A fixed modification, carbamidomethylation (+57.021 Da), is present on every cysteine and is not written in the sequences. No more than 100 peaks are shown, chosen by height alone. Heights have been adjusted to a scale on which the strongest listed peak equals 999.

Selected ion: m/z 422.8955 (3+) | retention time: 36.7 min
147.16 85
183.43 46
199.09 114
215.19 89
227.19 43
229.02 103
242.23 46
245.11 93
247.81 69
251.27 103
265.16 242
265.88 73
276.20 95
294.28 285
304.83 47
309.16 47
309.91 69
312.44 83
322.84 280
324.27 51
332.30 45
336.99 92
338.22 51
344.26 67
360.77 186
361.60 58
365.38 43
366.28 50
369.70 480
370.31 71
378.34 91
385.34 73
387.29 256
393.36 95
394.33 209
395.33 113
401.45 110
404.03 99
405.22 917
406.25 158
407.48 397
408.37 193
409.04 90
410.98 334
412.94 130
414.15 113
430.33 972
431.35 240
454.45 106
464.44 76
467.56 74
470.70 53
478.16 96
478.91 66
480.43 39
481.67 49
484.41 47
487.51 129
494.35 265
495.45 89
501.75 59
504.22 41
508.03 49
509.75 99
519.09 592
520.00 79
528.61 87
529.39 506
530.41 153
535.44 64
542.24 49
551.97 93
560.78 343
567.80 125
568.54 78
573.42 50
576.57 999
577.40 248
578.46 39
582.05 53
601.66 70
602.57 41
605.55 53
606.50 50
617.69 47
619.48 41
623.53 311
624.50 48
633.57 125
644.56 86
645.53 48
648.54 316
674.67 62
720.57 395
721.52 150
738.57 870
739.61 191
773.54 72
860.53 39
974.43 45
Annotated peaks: 147.16 is y1; 294.28 is y2; 407.48 is y3; 494.35 is y4; 623.53 is y5; 312.44 is y5++; 738.57 is y6; 369.70 is y6++; 430.33 is b4; 529.39 is b5; 644.56 is b6; 322.84 is b6++; 773.54 is b7; 387.29 is b7++; 860.53 is b8; 487.51 is b9++; 560.78 is b10++; 378.34 is b7-H2O++; 551.97 is b10-H2O++; 265.16 is b5++ or b3-H2O; 431.35 is b4 M+1; 495.45 is y4 M+1; 530.41 is b5 M+1; 624.50 is y5 M+1; 739.61 is y6 M+1
Peptide: KGPFVDESLFK (confidence 0.99)
Monoisotopic mass: 1265.6656 Da | Precursor mass error: -0.7 ppm | Matched intensity: 42% | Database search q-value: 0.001 | Precursor neutral mass: 1265.665 Da | Order taken from the database: K1-F4

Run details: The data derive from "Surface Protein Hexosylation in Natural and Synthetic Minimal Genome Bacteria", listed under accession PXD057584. The study's record names Mycoplasmoides genitalium G37 and Mycoplasma mycoides subsp. capri str. GM12. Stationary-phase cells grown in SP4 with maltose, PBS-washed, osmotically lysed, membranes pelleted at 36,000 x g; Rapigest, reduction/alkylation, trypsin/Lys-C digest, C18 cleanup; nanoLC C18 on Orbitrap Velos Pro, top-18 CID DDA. Experimental condition: strain: JCVI-Syn3A; material: membrane-enriched cell fraction; genotype: synthetic minimal genome; medium: SP4 medium with 3 mg/mL maltose; time: stationary phase; extract: trypsin/Lys-C digest, C18 cleanup. Proteins were digested with trypsin. Instrument of acquisition: LTQ Orbitrap Velos Pro. Low-resolution MS/MS; allow 0.5 m/z on fragment masses.